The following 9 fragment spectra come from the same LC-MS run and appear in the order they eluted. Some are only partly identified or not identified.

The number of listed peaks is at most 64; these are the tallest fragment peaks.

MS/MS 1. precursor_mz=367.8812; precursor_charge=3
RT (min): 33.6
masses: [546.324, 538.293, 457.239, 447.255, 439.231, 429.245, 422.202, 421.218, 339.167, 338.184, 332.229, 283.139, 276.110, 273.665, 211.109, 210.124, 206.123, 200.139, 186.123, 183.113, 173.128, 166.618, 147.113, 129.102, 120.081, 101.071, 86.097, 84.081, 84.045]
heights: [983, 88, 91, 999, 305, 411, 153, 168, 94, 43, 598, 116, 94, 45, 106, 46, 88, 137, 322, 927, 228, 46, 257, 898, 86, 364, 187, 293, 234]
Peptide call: QVQTVVDGKK
Confidence in the match: very strong
PTMs: none
Calculated mass: 1100.6190 Da
Explained peaks: 147.113 [y1], 332.229 [y3], 166.618 [y3++], 447.255 [y4], 546.324 [y5], 273.665 [y5++], 457.239 [b4], 129.102 [y1-H2O], 429.245 [y4-H2O], 210.124 [b2-H2O], 211.109 [b2-NH3], 338.184 [b3-H2O], 339.167 [b3-NH3], 439.231 [b4-H2O], 538.293 [b5-H2O], 101.071 [a1], 200.139 [a2], 186.123 [internal-GK], 84.045 [immonium Q-NH3], 84.081 [immonium K-NH3]

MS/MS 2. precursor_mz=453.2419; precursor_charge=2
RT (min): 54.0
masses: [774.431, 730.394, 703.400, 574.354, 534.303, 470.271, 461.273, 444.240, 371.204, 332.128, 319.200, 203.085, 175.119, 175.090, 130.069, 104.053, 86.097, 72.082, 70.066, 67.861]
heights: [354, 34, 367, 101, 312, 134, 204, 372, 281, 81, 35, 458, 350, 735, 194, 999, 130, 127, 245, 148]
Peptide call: MAELAATAK
Confidence in the match: very strong
PTMs: none
Calculated mass: 904.4688 Da
Explained peaks: 319.200 [y3], 461.273 [y5], 574.354 [y6], 703.400 [y7], 774.431 [y8], 203.085 [b2], 332.128 [b3], 175.090 [a2], 444.240 [precursor-H2O++], 86.097 [immonium L/I], 104.053 [immonium M]

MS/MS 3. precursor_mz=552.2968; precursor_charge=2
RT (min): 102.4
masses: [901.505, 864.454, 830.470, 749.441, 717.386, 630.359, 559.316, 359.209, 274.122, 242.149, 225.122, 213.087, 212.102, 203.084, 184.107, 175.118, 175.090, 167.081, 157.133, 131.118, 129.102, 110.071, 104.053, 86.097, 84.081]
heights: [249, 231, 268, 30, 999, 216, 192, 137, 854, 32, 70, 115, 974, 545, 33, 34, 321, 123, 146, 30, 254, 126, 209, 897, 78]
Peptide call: MAAISASLSPR
Confidence in the match: very strong
PTMs: none
Calculated mass: 1102.5805 Da
Explained peaks: 175.118 [y1], 559.316 [y5], 630.359 [y6], 717.386 [y7], 830.470 [y8], 901.505 [y9], 203.084 [b2], 274.122 [b3], 175.090 [a2], 86.097 [immonium L/I], 104.053 [immonium M]

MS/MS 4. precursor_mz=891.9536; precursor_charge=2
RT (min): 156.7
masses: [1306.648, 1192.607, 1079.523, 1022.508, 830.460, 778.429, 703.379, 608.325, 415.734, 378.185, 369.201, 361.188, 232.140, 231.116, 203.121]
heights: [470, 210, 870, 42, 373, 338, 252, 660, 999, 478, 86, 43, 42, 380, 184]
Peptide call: MVFVNLGEDGLPAAHGR
Confidence in the match: very strong
PTMs: none
Calculated mass: 1781.8883 Da
Explained peaks: 232.140 [y2], 369.201 [y3], 608.325 [y6], 778.429 [y8], 1022.508 [y10], 1079.523 [y11], 1192.607 [y12], 1306.648 [y13], 231.116 [b2], 378.185 [b3], 203.121 [a2], 361.188 [internal-FVN]

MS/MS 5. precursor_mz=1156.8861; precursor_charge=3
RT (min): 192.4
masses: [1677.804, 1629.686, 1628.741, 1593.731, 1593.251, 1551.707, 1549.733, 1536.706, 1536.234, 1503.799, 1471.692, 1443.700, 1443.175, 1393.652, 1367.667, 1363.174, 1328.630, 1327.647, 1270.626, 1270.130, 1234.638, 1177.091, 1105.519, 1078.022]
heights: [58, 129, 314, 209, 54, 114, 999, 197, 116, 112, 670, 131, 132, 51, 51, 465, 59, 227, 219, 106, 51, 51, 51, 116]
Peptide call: VLANEGC(+57.02)ADADVVLVQHQPSLFALNDEVC(+57.02)ER
Confidence in the match: strong
PTMs: carbamidomethylation on C7 and carbamidomethylation on C29
Calculated mass: 3467.6450 Da
Explained peaks: 1549.733 [y13], 1677.804 [y14], 1078.022 [y18++], 1177.091 [y20++], 1234.638 [y21++], 1270.130 [y22++], 1327.647 [y23++], 1363.174 [y24++], 1443.175 [y25++], 1471.692 [y26++], 1536.234 [y27++], 1593.251 [y28++], 1628.741 [y29++], 1270.626 [y22++ 13C]

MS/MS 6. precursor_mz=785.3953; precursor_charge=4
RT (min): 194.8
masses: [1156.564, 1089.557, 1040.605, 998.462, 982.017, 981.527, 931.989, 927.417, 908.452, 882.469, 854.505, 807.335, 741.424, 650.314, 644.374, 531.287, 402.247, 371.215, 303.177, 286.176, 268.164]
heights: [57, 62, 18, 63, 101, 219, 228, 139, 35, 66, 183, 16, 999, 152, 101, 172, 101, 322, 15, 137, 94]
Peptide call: VVSMPC(+57.02)TSVFDAQDAAYKQSVLPLEVGAR
Confidence in the match: strong
PTMs: carbamidomethylation on C6
Calculated mass: 3137.5526 Da
Explained peaks: 303.177 [y3], 402.247 [y4], 531.287 [y5], 644.374 [y6], 741.424 [y7], 371.215 [y7++], 854.505 [y8], 1040.605 [y10], 1089.557 [y20++], 286.176 [b3], 268.164 [b3-H2O]

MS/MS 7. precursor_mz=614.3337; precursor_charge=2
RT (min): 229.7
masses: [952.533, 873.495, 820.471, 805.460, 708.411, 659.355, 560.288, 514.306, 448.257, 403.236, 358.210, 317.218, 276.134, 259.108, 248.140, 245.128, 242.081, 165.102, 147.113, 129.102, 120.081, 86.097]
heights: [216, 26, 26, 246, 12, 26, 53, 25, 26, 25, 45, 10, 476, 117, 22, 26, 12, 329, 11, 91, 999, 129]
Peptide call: FQFPFIMAVK
Confidence in the match: very strong
PTMs: none
Calculated mass: 1226.6522 Da
Explained peaks: 147.113 [y1], 317.218 [y3], 448.257 [y4], 708.411 [y6], 805.460 [y7], 403.236 [y7++], 952.533 [y8], 276.134 [b2], 129.102 [y1-H2O], 259.108 [b2-NH3], 248.140 [a2], 245.128 [internal-FP], 358.210 [internal-PFI], 560.288 [internal-PFIMA], 659.355 [internal-PFIMAV], 86.097 [immonium L/I], 120.081 [immonium F]

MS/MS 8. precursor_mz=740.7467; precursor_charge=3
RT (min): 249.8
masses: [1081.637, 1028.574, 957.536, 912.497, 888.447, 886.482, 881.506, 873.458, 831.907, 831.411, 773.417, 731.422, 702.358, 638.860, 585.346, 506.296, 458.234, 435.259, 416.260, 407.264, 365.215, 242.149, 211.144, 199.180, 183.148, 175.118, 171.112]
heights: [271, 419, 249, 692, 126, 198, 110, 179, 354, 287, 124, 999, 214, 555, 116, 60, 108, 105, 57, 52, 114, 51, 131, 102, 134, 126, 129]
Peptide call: VAAVMLVPYPPGIPLIMPGER
Confidence in the match: strong
PTMs: none
Calculated mass: 2219.2210 Da
Explained peaks: 175.118 [y1], 458.234 [y4], 702.358 [y6], 912.497 [y8], 638.860 [y12++], 171.112 [b2], 242.149 [b3], 585.346 [b6], 365.215 [internal-PPGI]

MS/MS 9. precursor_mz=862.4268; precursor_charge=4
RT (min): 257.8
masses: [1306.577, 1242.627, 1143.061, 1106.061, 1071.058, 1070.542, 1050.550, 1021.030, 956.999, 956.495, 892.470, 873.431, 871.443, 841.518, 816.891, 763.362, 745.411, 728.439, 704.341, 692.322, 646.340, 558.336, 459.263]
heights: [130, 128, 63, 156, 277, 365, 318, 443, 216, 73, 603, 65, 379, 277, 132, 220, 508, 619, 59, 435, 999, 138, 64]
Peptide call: TTGFDAVAAEGGSAAVEAVGAAHNAGISAFVGEELAK selected as M+1
Confidence in the match: moderate
Alternative assignments: TTGFDAVAAEGGSAAVEAVGAAHDAGISAFVGEELAK - very weak
The fragments do not clearly separate these candidates.
Explained peaks (first sequence): 646.340 [y6], 745.411 [y7], 892.470 [y8], 1050.550 [y10], 871.443 [y18++], 956.495 [y20++], 1021.030 [y21++], 1070.542 [y22++], 1106.061 [y23++], 692.322 [b7], 763.362 [b8], 1306.577 [b15], 956.999 [y20++ 13C]

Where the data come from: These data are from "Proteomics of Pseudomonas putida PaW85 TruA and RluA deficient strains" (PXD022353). Species sampled: Pseudomonas putida KT2440. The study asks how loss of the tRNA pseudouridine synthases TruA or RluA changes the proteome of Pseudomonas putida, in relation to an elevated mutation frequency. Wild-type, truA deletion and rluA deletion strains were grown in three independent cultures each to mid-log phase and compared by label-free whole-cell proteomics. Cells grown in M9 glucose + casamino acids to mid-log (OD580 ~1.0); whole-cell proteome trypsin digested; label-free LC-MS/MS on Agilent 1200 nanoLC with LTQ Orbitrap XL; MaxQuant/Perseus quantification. Experimental condition: strain: PaW85 (KT2440 isogenic); material: whole cells; genotype: truA deletion; medium: M9 glucose + casamino acids; time: mid-log phase. The peptides result from digestion with trypsin. The data come from LTQ Orbitrap XL.